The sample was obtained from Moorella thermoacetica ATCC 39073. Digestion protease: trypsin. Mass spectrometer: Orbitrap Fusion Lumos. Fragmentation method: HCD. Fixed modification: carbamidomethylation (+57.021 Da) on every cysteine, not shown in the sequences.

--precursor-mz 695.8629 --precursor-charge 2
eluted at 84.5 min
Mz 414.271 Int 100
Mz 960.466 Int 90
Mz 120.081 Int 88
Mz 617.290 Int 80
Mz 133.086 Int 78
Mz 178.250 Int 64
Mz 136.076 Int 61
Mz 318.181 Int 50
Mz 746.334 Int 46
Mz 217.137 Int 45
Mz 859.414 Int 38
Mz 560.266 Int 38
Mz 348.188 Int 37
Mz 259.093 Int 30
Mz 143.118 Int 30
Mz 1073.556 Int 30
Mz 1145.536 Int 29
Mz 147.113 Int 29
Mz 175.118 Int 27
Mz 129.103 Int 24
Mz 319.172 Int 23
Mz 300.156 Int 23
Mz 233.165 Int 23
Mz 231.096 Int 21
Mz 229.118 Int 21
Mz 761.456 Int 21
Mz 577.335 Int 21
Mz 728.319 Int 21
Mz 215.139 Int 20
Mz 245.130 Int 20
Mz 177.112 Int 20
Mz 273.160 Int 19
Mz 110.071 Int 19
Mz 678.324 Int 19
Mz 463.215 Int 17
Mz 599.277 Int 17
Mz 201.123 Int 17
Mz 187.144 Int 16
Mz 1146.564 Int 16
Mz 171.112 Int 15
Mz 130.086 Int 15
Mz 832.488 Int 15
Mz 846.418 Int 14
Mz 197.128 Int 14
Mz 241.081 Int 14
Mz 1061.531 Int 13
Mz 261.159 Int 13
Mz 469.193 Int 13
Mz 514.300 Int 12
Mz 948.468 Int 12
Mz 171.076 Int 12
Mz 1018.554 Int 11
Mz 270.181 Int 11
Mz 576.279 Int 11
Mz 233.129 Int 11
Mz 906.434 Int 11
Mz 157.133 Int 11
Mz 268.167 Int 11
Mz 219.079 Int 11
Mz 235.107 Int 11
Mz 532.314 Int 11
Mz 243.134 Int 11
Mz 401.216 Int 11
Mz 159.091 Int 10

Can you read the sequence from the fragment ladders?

The precursor ion (m/z 695.8629, charge 2+) has a neutral mass of 1389.711 Da.

y ions, from the C-terminus, starting at water plus a proton (19.018):
y1 147.113: +128.095 = K
y? 348.188: +201.075 = tentatively N + S, order unknown
y? 463.215: +115.027 = D
y? 560.266: +97.051 = P
y? 617.290: +57.024 = G
y? 746.334: +129.044 = E
y? 859.414: +113.080 = L/I
y? 960.466: +101.052 = T
y? 1073.556: +113.090 = L/I
MH+ exceeds the last y ion by 317.16, corresponding to a gap (residues unknown)

Reading from the N-terminal end, the b series starts at a proton (1.007):
b2 171.112: +170.105 = tentatively A + V, or G + L/I, order unknown
b3 318.181: +147.069 = F
b5 532.314: +214.133 = tentatively L/I + T, order unknown

That gives (170.105 Da)FLTLEGPD(201.075 Da)K; these steps do not settle the rest. Read L as L or I.

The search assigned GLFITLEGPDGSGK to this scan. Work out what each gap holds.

The gap of 170.105 is GL, calculated 170.106.
The gap of 201.075 is GSG, calculated 201.075.
Its calculated mass is 1389.714 Da, and the precursor gives 1389.711.

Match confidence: 99%
Fragment assignments:
120.081 immonium F
129.103 y1-H2O
130.086 y1-NH3
143.118 a2
147.113 y1
171.112 b2
187.144 internal IT-CO
197.128 internal IT-H2O
215.139 internal IT
233.165 internal LF-CO
243.134 internal LE
261.159 internal LF
273.160 y3-H2O
300.156 internal LEG
318.181 b3
348.188 y4
463.215 y5
514.300 b5-H2O
532.314 b5
560.266 y6
599.277 y7-H2O
617.290 y7
728.319 y8-H2O
746.334 y8
859.414 y9
960.466 y10
1073.556 y11